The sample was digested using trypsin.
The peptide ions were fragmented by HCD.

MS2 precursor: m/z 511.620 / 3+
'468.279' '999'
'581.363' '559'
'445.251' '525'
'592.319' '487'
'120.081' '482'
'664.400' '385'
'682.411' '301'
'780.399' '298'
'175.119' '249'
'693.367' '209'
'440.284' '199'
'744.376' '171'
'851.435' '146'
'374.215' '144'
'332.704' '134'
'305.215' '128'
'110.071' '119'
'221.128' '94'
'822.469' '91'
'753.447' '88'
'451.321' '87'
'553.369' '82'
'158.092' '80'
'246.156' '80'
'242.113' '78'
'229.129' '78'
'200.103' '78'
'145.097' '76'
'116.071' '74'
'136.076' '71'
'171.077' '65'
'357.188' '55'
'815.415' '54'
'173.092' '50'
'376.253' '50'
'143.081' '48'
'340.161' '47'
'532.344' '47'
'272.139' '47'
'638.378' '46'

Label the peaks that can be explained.
120.081 (F immonium) | 136.076 (Y immonium) | 145.097 (TA-28 internal) | 158.092 (y1-17) | 173.092 (TA internal) | 175.119 (y1) | 200.103 (AQ internal) | 229.129 (y2-17) | 246.156 (y2) | 305.215 (intact tag) | 357.188 (y3-17) | 374.215 (y3) | 440.284 (a1) | 445.251 (y4) | 468.279 (b1) | 553.369 (a2) | 581.363 (b2) | 592.319 (y5) | 664.400 (b3-18) | 682.411 (b3) | 693.367 (y6) | 753.447 (b4) | 780.399 (y7) | 822.469 (b5-18) | 851.435 (y8)

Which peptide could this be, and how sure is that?
(+304.21)-YITASTFAQAR
How sure: secure

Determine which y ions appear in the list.
y1, y2, y3, y4, y5, y6, y7 and y8.